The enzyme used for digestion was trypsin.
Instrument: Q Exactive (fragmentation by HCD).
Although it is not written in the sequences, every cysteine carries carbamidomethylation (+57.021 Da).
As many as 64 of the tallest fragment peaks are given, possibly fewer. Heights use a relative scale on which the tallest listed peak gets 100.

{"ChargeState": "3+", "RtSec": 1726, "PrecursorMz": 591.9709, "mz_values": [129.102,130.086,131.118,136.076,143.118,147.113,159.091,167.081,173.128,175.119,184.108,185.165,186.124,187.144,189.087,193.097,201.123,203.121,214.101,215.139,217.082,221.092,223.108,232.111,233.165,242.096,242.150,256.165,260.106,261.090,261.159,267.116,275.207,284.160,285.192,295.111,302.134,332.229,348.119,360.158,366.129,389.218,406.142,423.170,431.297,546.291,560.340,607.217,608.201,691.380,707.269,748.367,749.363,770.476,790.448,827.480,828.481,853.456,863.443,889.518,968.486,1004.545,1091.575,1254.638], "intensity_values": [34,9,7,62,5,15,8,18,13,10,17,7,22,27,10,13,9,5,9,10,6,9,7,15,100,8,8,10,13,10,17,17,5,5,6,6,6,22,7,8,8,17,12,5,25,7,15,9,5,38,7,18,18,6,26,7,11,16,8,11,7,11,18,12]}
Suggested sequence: FIQMYSDVVMEVGKK, almost certain
Modifications: none; Molecular formula: C80H128N18O23S2; Calculated monoisotopic mass: 1772.8841 Da; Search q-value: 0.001
Fragment ions:
y1-H2O 129.10
y1-NH3 130.09
imm Y 136.08
y1 147.11
GK internal 186.12
QM-CO internal 232.11
a2 233.17
IQ internal 242.15
QM internal 260.11
ME internal 261.09
b2 261.16
MY-CO internal 267.12
y2 275.21
VGK internal 285.19
MY internal 295.11
SDV internal 302.13
y3 332.23
YSD-H2O internal 348.12
VME internal 360.16
YSD internal 366.13
b3 389.22
QMY internal 423.17
y4 431.30
y10++ 546.29
y5 560.34
y6 691.38
y13-H2O++ 748.37
y7 790.45
y8 889.52
y9 1004.55
y10 1091.58
y11 1254.64